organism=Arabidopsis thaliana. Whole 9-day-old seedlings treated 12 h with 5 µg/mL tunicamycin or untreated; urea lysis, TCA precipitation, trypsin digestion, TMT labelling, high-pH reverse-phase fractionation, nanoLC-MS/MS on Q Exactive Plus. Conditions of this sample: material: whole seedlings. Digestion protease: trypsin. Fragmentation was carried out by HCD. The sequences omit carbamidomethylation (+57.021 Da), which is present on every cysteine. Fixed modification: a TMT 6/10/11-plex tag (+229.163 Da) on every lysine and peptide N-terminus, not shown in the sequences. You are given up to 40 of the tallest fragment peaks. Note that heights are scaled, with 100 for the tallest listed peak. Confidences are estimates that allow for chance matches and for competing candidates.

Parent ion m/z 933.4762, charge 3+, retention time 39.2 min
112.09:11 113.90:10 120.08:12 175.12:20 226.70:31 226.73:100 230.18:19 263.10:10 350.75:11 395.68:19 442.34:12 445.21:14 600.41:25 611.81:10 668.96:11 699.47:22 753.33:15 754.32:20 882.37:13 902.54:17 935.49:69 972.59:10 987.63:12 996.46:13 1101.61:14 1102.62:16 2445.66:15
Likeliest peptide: VITGVSDAELNNFDVIEGNDYER
Match confidence: 90%
PTMs: only the fixed ones | Elemental formula: C118[13C]4H189N30[15N]O44 | Monoisotopic mass: 2797.3609 Da | Precursor mass error: +16.4 ppm | Share of listed intensity explained: 34% | Backbone bonds with an ion: 8 of 22 | Order not fixed by the main ion series: V1-I2, T3-G4, S6-A8, L10-I16, G18-E22
Fragment matches:
b(4): 600.41
b(5): 699.47
y(1): 175.12
cleaved tag: 230.18
b(9) M+1: 1102.62
y(6): 753.33
b(9): 1101.61
y(7): 882.37
b(2): 442.34
F immonium: 120.08
R-NH3 immonium: 112.09
b(8): 972.59